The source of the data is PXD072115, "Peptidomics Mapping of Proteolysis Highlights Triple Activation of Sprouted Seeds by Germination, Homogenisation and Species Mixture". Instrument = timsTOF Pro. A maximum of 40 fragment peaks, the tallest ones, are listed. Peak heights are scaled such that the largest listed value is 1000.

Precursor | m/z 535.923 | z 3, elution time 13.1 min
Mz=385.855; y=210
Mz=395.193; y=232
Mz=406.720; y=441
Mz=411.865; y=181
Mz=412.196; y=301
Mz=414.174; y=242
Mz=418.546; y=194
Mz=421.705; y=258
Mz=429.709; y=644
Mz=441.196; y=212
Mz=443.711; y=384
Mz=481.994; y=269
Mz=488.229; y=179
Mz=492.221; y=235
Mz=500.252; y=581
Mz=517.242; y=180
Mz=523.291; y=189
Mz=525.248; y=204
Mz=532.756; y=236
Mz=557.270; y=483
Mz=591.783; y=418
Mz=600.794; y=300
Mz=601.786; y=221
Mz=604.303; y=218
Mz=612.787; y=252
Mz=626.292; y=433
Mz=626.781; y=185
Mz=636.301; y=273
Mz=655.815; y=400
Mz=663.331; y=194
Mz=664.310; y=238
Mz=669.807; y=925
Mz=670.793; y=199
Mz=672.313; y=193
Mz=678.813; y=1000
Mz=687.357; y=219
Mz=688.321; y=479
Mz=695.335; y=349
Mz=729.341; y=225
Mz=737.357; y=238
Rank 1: HM(ox)KEGSSIINSSSVN - 0.80; else none of these - 0.20
Measured neutral mass: 1604.747 Da
Peak assignments: b3-H2O (395.193), b8++ (443.711), b9++ (500.252), b10++ (557.270), b11-H2O++ (591.783), b11++ (600.794), b13-H2O++ (678.813), b14++ (737.357)